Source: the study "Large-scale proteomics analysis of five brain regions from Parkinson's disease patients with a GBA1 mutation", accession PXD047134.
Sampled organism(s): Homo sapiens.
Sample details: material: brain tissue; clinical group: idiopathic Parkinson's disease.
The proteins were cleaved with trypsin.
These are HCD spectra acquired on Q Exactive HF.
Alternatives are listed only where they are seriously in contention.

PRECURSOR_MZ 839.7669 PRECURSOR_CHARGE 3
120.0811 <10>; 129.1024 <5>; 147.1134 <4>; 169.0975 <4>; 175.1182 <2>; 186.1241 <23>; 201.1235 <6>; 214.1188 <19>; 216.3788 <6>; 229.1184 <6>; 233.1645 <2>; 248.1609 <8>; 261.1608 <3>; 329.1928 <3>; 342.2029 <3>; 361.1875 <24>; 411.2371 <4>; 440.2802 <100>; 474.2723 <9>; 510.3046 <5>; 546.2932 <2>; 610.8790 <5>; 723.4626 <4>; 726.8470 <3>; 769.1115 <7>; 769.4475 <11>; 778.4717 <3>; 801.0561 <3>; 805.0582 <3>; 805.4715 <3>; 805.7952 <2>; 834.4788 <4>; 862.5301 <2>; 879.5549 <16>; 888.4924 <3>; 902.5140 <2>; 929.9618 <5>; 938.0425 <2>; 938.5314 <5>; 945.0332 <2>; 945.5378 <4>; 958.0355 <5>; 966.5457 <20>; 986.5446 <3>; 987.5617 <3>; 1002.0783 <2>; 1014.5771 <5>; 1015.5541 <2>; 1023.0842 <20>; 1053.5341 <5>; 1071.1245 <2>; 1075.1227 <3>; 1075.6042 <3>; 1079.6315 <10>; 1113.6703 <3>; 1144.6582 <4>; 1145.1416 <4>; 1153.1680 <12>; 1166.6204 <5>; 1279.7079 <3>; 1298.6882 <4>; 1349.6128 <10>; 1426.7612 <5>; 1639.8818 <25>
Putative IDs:
- DILFGIPANKVPQDEWTGYTPR (confidence 90%)
Modified residues: none | Theoretical neutral mass: 2516.2700 Da | Precursor error: +3.5 ppm | Explained intensity: 9% | Bonds covered: 6 of 21
Peak labels:
120.0811 <10> immonium F; 129.1024 <5> ?; 147.1134 <4> ?; 169.0975 <4> ?; 175.1182 <2> y1; 186.1241 <23> ?; 201.1235 <6> a2; 214.1188 <19> ?; 216.3788 <6> ?; 229.1184 <6> b2; 233.1645 <2> ?; 248.1609 <8> ?; 261.1608 <3> ?; 329.1928 <3> ?; 342.2029 <3> b3; 361.1875 <24> ?; 411.2371 <4> ?; 440.2802 <100> ?; 474.2723 <9> ?; 510.3046 <5> ?; 546.2932 <2> b5; 610.8790 <5> ?; 723.4626 <4> ?; 726.8470 <3> ?; 769.1115 <7> ?; 769.4475 <11> ?; 778.4717 <3> ?; 801.0561 <3> ?; 805.0582 <3> ?; 805.4715 <3> ?; 805.7952 <2> ?; 834.4788 <4> ?; 862.5301 <2> ?; 879.5549 <16> ?; 888.4924 <3> ?; 902.5140 <2> ?; 929.9618 <5> y16 2+; 938.0425 <2> ?; 938.5314 <5> ?; 945.0332 <2> ?; 945.5378 <4> ?; 958.0355 <5> ?; 966.5457 <20> ?; 986.5446 <3> ?; 987.5617 <3> ?; 1002.0783 <2> ?; 1014.5771 <5> ?; 1015.5541 <2> ?; 1023.0842 <20> ?; 1053.5341 <5> ?; 1071.1245 <2> ?; 1075.1227 <3> ?; 1075.6042 <3> ?; 1079.6315 <10> ?; 1113.6703 <3> ?; 1144.6582 <4> ?; 1145.1416 <4> ?; 1153.1680 <12> ?; 1166.6204 <5> ?; 1279.7079 <3> ?; 1298.6882 <4> ?; 1349.6128 <10> y11; 1426.7612 <5> ?; 1639.8818 <25> ?
Likely interfering peptide: NVFIIGATNRPDIIDPAILRPGR/3 at m/z 840.15, with b2 214.1188, y3 329.1928, b3 361.1875, b4 474.2723, y8 879.5549, b12 1298.6882, b15 1639.8818